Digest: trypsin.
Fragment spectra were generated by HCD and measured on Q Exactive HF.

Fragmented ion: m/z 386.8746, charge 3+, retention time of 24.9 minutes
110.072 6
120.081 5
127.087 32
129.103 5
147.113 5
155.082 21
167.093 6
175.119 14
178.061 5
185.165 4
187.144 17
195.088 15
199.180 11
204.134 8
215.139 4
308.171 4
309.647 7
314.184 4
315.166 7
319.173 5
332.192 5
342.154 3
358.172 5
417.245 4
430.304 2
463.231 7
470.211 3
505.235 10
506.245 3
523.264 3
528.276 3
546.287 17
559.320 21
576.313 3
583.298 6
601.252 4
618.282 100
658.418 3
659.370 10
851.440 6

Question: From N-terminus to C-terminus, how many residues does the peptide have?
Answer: Residues: 10.

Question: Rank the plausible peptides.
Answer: {"IGHFQLMQGK": "99%"}

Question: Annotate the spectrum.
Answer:
* 110.072 = imm H
* 120.081 = imm F
* 129.103 = y1-H2O
* 147.113 = y1
* 204.134 = y2
* 308.171 = b3
* 314.184 = y3-H2O
* 315.166 = y3-NH3
* 332.192 = y3
* 463.231 = y4
* 523.264 = y9^2+
* 576.313 = y5
* 583.298 = b5
* 851.440 = y7

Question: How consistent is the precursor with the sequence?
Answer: The theoretical m/z is 386.8745, which gives an error of +0.4 ppm.

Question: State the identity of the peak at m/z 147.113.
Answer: The m/z 147.113 peak is y1, meaning the last residue (K), charge 1+.